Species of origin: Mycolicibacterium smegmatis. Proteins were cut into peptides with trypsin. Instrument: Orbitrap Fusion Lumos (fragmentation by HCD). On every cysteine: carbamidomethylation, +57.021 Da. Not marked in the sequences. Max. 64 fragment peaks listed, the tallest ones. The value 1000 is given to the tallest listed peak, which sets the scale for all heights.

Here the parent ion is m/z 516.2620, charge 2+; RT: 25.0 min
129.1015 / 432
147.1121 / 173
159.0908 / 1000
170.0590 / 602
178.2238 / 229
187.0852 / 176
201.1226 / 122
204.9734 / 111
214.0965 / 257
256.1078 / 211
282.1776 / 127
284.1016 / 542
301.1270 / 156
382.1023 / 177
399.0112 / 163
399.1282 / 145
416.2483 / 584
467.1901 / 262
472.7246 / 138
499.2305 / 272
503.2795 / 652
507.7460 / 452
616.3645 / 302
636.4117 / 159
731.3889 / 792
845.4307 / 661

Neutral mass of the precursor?
That works out to 1030.509 Da: (m/z − 1.00728) × 2.

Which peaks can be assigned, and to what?
y1+ = 147.11, y4+ = 416.25, y5+ = 503.28, y6+ = 616.36, y7+ = 731.39, y8+ = 845.43, b2+ = 301.13, y1-H2O+ = 129.10, y2-NH3+ = 201.12, b2-NH3+ = 284.10, b3-NH3+ = 399.13, prec-NH3++ = 507.75, Imm-W = 159.09

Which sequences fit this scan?
WNDLSPTAK
ID confidence: 99%
Runners-up: -

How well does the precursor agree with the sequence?
The calculated m/z comes out at 516.2615, for an error of +1.1 ppm.

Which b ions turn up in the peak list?
b2.

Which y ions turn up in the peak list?
y1, y4, y5, y6, y7 and y8.